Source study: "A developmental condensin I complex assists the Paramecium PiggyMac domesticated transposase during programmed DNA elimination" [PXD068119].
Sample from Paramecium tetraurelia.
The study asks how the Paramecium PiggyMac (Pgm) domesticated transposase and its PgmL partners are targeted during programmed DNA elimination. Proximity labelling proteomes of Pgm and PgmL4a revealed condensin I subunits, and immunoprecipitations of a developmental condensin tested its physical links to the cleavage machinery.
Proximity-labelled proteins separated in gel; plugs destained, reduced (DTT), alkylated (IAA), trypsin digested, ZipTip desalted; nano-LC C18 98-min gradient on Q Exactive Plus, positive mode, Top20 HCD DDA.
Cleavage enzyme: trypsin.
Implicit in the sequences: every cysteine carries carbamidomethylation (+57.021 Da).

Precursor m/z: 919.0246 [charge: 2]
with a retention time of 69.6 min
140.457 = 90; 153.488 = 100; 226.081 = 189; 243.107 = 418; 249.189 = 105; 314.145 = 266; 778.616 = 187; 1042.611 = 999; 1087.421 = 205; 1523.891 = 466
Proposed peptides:
1) NQAPSVVVPLQTTELIK | about even, 60%
Marked peaks:
140.457 = 90 (?); 153.488 = 100 (?); 226.081 = 189 (b2-NH3); 243.107 = 418 (b2); 249.189 = 105 (?); 314.145 = 266 (b3); 778.616 = 187 (?); 1042.611 = 999 (y9); 1087.421 = 205 (?); 1523.891 = 466 (y14)